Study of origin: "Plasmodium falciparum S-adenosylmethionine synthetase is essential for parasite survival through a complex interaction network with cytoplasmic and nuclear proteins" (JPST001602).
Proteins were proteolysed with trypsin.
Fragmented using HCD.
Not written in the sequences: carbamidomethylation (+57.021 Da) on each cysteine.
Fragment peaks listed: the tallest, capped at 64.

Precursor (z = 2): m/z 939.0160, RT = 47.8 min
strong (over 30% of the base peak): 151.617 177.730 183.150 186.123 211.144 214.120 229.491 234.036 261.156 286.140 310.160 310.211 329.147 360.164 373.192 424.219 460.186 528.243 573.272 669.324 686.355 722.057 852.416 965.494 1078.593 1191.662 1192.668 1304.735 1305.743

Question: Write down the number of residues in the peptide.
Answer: It contains 16 residues.

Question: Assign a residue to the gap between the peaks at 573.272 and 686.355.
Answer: The match is leucine or isoleucine (L/I): gap 113.083, residue mass 113.084.

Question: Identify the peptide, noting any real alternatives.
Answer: NVDMLLLLLSNNIYNK
Match confidence: 0.99

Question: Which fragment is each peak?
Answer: {"y2": 261.16, "y3": 424.22, "y7": 852.42, "y8": 965.49, "y9": 1078.59, "y10": 1191.66, "y11": 1304.74, "b2": 214.12, "b3": 329.15, "b4": 460.19, "b5": 573.27, "b6": 686.36, "b6-NH3": 669.32, "a2": 186.12, "y10 isotope": 1192.67, "y11 isotope": 1305.74}

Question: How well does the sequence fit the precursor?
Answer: The error is +2.5 ppm relative to the theoretical m/z of 939.0137.

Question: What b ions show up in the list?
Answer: b2, b3, b4, b5 and b6.

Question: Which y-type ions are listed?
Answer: y2, y3, y7, y8, y9, y10 and y11.